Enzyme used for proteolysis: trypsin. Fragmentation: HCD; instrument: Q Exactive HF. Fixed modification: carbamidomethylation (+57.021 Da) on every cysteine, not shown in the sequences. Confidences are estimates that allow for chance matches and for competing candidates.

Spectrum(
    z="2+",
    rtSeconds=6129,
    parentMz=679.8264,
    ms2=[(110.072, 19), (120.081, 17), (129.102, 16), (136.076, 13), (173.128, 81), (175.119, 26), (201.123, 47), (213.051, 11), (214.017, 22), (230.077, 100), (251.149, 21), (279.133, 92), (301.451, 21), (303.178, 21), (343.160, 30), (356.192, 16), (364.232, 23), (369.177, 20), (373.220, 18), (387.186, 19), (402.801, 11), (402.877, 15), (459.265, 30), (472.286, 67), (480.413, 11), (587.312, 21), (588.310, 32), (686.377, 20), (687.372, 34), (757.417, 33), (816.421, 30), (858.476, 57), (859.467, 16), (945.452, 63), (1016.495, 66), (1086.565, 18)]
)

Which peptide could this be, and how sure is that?
DNLAEEVEGVAGR, probability 90%

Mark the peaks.
mz,ion
175.119,y1
303.178,y3
459.265,y5
588.310,y6
687.372,y7
816.421,y8
945.452,y9
1016.495,y10
230.077,b2
343.160,b3
213.051,b2-NH3
Likely co-fragmented peptide: SLADLTAVDVPTR, charge 2, m/z 679.37; its peaks: b2 201.123, y3 373.220, b4 387.186, y4 472.286, y5 587.312, y6 686.377, y7 757.417